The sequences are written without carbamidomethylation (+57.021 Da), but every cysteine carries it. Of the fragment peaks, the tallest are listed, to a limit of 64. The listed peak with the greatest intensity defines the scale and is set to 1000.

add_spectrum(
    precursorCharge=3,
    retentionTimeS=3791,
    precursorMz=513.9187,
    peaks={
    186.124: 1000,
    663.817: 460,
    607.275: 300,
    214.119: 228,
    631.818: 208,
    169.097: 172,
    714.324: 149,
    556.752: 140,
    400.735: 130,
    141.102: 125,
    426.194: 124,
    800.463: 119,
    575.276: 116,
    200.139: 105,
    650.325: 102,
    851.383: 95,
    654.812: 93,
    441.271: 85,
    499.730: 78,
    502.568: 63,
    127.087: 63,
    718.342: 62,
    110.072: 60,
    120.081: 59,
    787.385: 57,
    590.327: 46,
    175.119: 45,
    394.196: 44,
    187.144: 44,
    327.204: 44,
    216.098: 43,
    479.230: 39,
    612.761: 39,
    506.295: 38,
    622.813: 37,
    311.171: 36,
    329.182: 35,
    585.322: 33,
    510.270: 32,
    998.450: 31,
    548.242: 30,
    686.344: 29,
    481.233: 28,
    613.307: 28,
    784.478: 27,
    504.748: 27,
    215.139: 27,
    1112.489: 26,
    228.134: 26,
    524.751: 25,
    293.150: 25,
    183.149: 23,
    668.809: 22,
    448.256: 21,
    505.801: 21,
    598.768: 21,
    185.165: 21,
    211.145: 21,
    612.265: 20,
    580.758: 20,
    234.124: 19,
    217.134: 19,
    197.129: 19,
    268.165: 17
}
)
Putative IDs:
  NVLTNFHGM[Oxidation]SFTR | near certain, 99%
Chemical formula: C67H102N20O20S
Matched intensity: 71%
Backbone bonds with an ion: 8 of 12
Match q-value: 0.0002
Observed mass: 1538.734 Da
Order taken from the database: N1-V2, G8-M9, S10-T12
Labelled peaks:
175.119  y1
510.270  y4
714.324  y6
851.383  y7
426.194  y7 2+
998.450  y8
499.730  y8 2+
1112.489  y9
556.752  y9 2+
607.275  y10 2+
663.817  y11 2+
214.119  b2
327.204  b3
650.325  y6-CH4SO
787.385  y7-CH4SO
394.196  y7-CH4SO 2+
524.751  y9-CH4SO 2+
548.242  y9-NH3 2+
575.276  y10-CH4SO 2+
598.768  y10-NH3 2+
631.818  y11-CH4SO 2+
654.812  y11-H2O 2+
186.124  a2
187.144  internal LT-CO
197.129  internal LT-H2O
215.139  internal LT
216.098  internal TN
311.171  internal LTN-H2O
329.182  internal LTN
110.072  immonium H
120.081  immonium F

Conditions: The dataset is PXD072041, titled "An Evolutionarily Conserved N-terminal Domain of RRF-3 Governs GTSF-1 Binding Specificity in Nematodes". The study covers Caenorhabditis briggsae and Pristionchus pacificus. Sample details: material: whole animals (gravid adults); genotype: wild type; treatment: IgG control (rabbit IgG); time: adult; extract: immunoprecipitation. Enzyme: trypsin. Measured on Q Exactive Plus (HCD).